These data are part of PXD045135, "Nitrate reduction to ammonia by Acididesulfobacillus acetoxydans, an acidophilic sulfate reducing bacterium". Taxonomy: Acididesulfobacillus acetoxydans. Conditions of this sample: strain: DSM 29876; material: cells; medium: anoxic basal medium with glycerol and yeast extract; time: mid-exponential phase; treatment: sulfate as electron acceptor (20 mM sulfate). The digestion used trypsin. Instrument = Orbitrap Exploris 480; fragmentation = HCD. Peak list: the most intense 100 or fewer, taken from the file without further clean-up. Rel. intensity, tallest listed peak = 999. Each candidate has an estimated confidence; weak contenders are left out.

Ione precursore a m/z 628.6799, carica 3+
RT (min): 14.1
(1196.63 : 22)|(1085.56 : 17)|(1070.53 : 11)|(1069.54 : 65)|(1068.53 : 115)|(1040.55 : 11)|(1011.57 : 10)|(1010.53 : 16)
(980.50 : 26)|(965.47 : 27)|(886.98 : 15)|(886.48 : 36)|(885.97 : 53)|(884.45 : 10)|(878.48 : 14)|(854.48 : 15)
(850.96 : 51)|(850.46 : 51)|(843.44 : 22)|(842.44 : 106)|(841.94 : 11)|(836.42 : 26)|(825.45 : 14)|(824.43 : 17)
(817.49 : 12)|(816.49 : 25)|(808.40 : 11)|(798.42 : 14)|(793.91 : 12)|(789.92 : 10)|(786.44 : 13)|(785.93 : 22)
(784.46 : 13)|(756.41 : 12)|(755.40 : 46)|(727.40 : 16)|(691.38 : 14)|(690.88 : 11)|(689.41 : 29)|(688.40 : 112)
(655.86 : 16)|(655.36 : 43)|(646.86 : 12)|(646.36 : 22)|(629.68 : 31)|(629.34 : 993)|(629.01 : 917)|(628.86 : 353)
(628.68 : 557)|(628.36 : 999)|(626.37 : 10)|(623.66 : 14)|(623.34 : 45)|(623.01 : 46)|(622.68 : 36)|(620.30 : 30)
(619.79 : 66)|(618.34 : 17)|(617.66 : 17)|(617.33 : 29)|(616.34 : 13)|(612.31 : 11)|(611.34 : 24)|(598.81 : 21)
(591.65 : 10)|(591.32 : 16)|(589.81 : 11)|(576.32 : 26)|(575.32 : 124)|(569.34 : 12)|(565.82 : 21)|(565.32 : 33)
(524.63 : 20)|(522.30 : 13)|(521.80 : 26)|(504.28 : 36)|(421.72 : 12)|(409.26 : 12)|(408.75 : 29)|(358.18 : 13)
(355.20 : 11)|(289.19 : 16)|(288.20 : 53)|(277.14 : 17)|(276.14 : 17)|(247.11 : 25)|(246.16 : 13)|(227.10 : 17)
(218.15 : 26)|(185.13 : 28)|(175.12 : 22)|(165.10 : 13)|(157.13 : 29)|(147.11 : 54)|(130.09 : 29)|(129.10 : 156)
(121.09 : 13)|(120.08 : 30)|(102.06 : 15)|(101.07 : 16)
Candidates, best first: {"LAEVRGESPEKIASQAAK": "99%"}
Calculated mass: 1883.0112 Da; Precursor error: +3.5 ppm; Explained intensity: 52%; Backbone bonds with an ion: 14 of 17; Protein: Tat-linked quality control protein TatD (DEACI_0506, A0A8S0WE54); Location: 228-245; Neutral mass: 1883.018 Da; Order not fixed by the main ion series: V4-R5, P9-E10, S14-Q15
Assignments: 101.07: Imm-Q, 102.06: Imm-E, 129.10: y1-H2O, 130.09: y1-NH3, 147.11: y1, 157.13: a2, 185.13: b2, 218.15: y2, 227.10: internal-PE, 289.19: y3, 355.20: internal-PEK, 358.18: internal-ASQA, 408.75: y8++, 409.26: y8++ 13C, 421.72: b8++, 504.28: y5, 521.80: y10++, 522.30: y10++ 13C, 565.32: y11++, 565.82: y11++ 13C, 569.34: b5, 575.32: y6, 576.32: y6 13C, 589.81: b11-H2O++, 598.81: b11++, 622.68: prec-H2O+++, 623.01: prec-NH3+++, 623.34: prec-NH3+++ 13C, 626.37: b6, 628.68: prec+++, 629.01: prec+++ 13C, 646.36: b12-H2O++, 646.86: b12-NH3++, 655.36: b12++, 655.86: b12++ 13C, 688.40: y7, 689.41: y7 13C, 690.88: b13++, 691.38: b13++ 13C, 727.40: y14-H2O++, 755.40: b7, 756.41: b7 13C, 785.93: y15++, 786.44: y15++ 13C, 789.92: b15-NH3++, 798.42: b15++, 816.49: y8, 824.43: b8-H2O, 841.94: y16-NH3++, 842.44: b8, 843.44: b8 13C, 850.46: y16++, 850.96: y16++ 13C, 885.97: y17++, 886.48: y17++ 13C, 886.98: y17++ 13C2, 1068.53: b10, 1069.54: b10 13C, 1196.63: b11